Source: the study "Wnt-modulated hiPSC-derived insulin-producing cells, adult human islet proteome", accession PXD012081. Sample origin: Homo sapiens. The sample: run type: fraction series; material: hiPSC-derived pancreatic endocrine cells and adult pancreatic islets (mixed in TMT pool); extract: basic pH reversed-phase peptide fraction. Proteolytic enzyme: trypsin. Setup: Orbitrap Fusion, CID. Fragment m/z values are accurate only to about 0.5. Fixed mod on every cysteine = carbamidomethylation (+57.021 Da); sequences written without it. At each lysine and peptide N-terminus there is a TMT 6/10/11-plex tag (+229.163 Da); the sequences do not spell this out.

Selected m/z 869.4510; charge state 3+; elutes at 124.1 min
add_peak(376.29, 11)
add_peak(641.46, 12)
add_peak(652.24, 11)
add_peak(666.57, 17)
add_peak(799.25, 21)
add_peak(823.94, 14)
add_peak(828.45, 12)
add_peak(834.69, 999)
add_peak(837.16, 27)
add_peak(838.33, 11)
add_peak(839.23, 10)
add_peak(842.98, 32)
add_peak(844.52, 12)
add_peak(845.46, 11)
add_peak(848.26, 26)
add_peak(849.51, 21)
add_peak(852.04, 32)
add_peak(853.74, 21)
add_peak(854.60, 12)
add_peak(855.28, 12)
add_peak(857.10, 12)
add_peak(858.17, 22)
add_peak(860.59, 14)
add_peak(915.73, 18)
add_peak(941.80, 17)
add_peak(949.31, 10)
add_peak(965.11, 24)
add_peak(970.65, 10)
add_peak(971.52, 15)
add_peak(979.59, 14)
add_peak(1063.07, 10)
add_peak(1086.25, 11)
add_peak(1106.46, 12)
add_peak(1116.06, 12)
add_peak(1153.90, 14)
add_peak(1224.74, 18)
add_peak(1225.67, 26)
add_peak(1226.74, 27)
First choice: AYSDMCELTEEVSEKK
Reliability: probable
Elemental formula: C103[13C]12H187N22[15N]3O38S2
Calculated mass: 2605.3224 Da
Matched intensity: 0%
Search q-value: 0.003
Source protein: Regulator of microtubule dynamics protein 3 (RMDN3, Q96TC7)
Residues whose order the peaks leave open: A1-K16
Identified fragments: none made